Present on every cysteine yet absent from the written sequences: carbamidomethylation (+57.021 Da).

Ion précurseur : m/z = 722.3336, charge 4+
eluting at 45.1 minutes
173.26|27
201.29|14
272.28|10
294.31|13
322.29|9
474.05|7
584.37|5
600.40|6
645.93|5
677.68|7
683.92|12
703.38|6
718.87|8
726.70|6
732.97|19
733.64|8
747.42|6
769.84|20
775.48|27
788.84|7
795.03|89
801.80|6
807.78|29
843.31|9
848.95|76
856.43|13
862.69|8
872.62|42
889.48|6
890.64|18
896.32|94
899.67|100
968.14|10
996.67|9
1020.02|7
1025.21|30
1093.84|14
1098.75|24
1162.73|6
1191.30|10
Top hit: TVAAYGQFGGHPCSGSSFESRPCVATR (90%)
Modified residues: only the fixed ones
Elemental formula: C122H184N38O40S2
Monoisotopic mass: 2885.2973 Da
Precursor mass error: +2.8 ppm
Matched intensity: 67%
From protein: Complement component C7 (C7, A0ABM5FU20)
Position in protein: 51-77
Species: Pogona vitticeps
Precursor neutral mass: 2885.305 Da
Order not shown by the fragments: T1-V2, P12-E19, S20-R21, P22-R27
Fragment annotation:
173.26|27 [a2]
201.29|14 [b2]
272.28|10 [b3]
294.31|13 [n/a]
322.29|9 [n/a]
474.05|7 [y8^2+]
584.37|5 [n/a]
600.40|6 [n/a]
645.93|5 [y17^3+]
677.68|7 [n/a]
683.92|12 [y19^3+]
703.38|6 [y6]
718.87|8 [n/a]
726.70|6 [n/a]
732.97|19 [y20^3+]
733.64|8 [n/a]
747.42|6 [n/a]
769.84|20 [n/a]
775.48|27 [y21^3+]
788.84|7 [n/a]
795.03|89 [n/a]
801.80|6 [n/a]
807.78|29 [n/a]
843.31|9 [n/a]
848.95|76 [y23^3+]
856.43|13 [n/a]
862.69|8 [n/a]
872.62|42 [y24^3+]
889.48|6 [n/a]
890.64|18 [y16-H2O^2+ or y25-NH3^3+]
896.32|94 [y25^3+]
899.67|100 [y16^2+]
968.14|10 [y17^2+]
996.67|9 [y18^2+]
1020.02|7 [n/a]
1025.21|30 [y19^2+]
1093.84|14 [n/a]
1098.75|24 [y20^2+]
1162.73|6 [y21^2+]
1191.30|10 [y22^2+]

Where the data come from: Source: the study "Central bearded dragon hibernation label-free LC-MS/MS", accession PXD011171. The sample was taken from Pogona vitticeps. The digestion used trypsin. The measurements were made on Orbitrap Fusion Lumos. MS2 resolution: low (0.5 m/z tolerance).